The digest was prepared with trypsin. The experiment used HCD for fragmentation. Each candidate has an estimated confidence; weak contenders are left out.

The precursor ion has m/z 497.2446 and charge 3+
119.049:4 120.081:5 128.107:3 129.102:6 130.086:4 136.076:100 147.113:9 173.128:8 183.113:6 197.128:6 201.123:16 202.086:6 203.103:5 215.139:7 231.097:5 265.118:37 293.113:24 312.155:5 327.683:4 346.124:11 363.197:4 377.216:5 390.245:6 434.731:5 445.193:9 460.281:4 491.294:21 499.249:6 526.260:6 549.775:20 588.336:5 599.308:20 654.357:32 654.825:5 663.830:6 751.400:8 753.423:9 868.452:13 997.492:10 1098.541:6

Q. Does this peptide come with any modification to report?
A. No, none.

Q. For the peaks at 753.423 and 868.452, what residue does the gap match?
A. Gap: 115.029 | Match: aspartate (D) | Residue mass: 115.027

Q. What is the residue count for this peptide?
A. It contains 12 residues.

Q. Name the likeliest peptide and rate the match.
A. YEVTEDVYTSRK, near certain

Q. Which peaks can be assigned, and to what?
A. 147.113: y1, 390.245: y3, 491.294: y4, 654.357: y5, 327.683: y5++, 753.423: y6, 377.216: y6++, 868.452: y7, 434.731: y7++, 997.492: y8, 499.249: y8++, 1098.541: y9, 549.775: y9++, 599.308: y10++, 663.830: y11++, 293.113: b2, 129.102: y1-H2O, 130.086: y1-NH3, 654.825: y11-H2O++, 265.118: a2, 173.128: internal VT-CO, 183.113: internal VT-H2O, 201.123: internal VT, 203.103: internal TE-CO, 231.097: internal TE, 346.124: internal TED, 445.193: internal VTED, 136.076: imm(Y)